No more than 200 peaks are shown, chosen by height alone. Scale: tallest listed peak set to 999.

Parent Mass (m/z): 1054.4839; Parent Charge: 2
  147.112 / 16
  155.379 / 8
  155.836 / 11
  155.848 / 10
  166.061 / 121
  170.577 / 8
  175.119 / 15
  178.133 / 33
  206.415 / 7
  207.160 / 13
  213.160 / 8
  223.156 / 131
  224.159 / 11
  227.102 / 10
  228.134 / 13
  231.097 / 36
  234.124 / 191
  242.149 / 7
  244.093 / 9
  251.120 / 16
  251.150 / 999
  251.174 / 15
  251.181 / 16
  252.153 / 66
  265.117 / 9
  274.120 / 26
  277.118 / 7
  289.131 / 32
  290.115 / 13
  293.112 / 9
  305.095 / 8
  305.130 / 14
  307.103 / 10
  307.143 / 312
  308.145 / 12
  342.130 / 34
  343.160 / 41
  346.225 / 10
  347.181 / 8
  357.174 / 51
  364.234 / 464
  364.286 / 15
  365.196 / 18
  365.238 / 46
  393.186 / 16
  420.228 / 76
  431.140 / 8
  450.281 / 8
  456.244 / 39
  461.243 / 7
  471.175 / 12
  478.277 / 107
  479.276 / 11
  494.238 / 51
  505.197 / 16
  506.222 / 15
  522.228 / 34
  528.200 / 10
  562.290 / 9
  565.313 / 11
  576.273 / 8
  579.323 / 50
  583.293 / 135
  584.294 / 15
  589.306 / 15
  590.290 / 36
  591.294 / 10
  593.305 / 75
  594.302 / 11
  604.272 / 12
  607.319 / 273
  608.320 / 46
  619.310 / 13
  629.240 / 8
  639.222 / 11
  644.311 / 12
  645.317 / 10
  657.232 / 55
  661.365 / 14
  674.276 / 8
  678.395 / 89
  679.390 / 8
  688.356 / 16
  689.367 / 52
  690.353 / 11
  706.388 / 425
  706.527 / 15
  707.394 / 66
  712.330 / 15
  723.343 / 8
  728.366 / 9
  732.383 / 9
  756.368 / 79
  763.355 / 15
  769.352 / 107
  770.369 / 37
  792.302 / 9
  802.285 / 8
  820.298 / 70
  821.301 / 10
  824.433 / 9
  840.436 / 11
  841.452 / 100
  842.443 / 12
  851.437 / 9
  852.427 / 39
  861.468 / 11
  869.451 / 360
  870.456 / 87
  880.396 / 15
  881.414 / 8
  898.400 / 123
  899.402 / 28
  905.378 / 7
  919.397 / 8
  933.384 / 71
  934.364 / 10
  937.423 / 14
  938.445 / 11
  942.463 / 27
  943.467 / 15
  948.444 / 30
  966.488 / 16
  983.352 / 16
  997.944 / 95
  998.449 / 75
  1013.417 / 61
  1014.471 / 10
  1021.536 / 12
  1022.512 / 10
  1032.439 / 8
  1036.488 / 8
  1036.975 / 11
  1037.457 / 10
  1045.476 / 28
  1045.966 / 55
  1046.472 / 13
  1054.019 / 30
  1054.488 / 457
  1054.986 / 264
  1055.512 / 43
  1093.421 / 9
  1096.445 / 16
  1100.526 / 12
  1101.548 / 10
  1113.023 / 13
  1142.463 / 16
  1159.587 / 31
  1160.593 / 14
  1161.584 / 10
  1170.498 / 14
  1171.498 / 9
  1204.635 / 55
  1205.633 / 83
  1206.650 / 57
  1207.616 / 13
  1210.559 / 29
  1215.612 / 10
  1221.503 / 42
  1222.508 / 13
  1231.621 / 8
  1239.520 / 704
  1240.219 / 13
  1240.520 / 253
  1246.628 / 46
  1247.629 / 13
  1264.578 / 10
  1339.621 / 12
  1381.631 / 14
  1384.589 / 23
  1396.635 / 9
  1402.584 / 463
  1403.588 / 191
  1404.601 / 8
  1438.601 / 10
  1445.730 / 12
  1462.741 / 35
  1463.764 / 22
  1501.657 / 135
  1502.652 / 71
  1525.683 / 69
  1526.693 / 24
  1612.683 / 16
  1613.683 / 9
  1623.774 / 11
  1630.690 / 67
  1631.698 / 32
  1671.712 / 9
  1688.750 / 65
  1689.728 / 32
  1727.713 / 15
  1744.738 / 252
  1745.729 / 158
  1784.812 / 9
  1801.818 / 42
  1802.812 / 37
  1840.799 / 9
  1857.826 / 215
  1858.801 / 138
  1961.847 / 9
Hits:
- LHINEVYPEDEGEYIC[Carbamidomethyl]K, 99%
Mods: carbamidomethylation on C16 | Elemental formula: C93H138N22O32S | Monoisotopic mass: 2106.9568 Da | From protein: non-specific serine/threonine protein kinase (PSYICH_LOCUS4557, A0A9P0CR31) | Protein positions: 8659-8675 | Protein's organism: Psylliodes chrysocephalus | Observed mass: 2106.953 Da | Order taken from the database: none
Peak assignments: y1+ (147.112), a2+ (223.156), a2+ 13C (224.159), int(PE) (227.102), int(IN) (228.134), int(NE) (244.093), b2+ (251.150), b2+ 13C (252.153), int(EY-CO) (265.117), int(IC[Carbamidomethyl]) (274.120), y2-H2O+ (289.131), y2-NH3+ (290.115), int(EY) (293.112), y2+ (307.143), y2+ 13C (308.145), int(PED) (342.130), int(NEV) (343.160), b3-H2O+ (346.225), int(INE) (357.174), b3+ (364.234), b3+ 13C (365.238), y3+ (420.228), int(EDEG) (431.140), a4+ (450.281), int(INEV) (456.244), b4-NH3+ (461.243), int(PEDE) (471.175), b4+ (478.277), int(HINE) (494.238), int(NEVY) (506.222), a5+ (579.323), y4+ (583.293), y4+ 13C (584.294), b5-H2O+ (589.306), b5-NH3+ (590.290), b5-NH3+ 13C (591.294), b5+ (607.319), b5+ 13C (608.320), int(PEDEGE) (657.232), a6+ (678.395), b6-NH3+ (689.367), b6+ (706.388), b6+ 13C (707.394), y5+ (712.330), b13++ (763.355), y6+ (769.352), a7+ (841.452), b7-H2O+ (851.437), b7-NH3+ (852.427), b7+ (869.451), b7+ 13C (870.456), y7-H2O+ (880.396), y7+ (898.400), y7+ 13C (899.402), y16++ (997.944), y16++ 13C (998.449), y8+ (1013.417), parent-H2O++ (1045.476), parent-NH3++ (1045.966), parent-NH3++ 13C (1046.472), parent++ (1054.488), parent++ 13C (1054.986), y9+ (1142.463), b10+ (1210.559), y10-H2O+ (1221.503), y10-H2O+ 13C (1222.508), y10+ (1239.520), y10+ 13C (1240.520), b11+ (1339.621), y11-H2O+ (1384.589), b12+ (1396.635), y11+ (1402.584), y11+ 13C (1403.588), y11+ 13C2 (1404.601), y12+ (1501.657), y12+ 13C (1502.652), b13+ (1525.683), b13+ 13C (1526.693), y13-H2O+ (1612.683), y13-H2O+ 13C (1613.683), y13+ (1630.690), y13+ 13C (1631.698), b14-NH3+ (1671.712), b14+ (1688.750), y14-NH3+ (1727.713), y14+ (1744.738), y14+ 13C (1745.729), b15-NH3+ (1784.812), b15+ (1801.818), b15+ 13C (1802.812), y15-NH3+ (1840.799), y15+ (1857.826), b16+ (1961.847)

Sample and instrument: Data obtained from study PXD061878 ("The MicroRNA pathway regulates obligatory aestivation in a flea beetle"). Origin (species): Psylliodes chrysocephalus. Experimental condition: material: whole body, adult females (pool of 4). Protease: trypsin. Fragmentation: HCD; instrument: Q Exactive.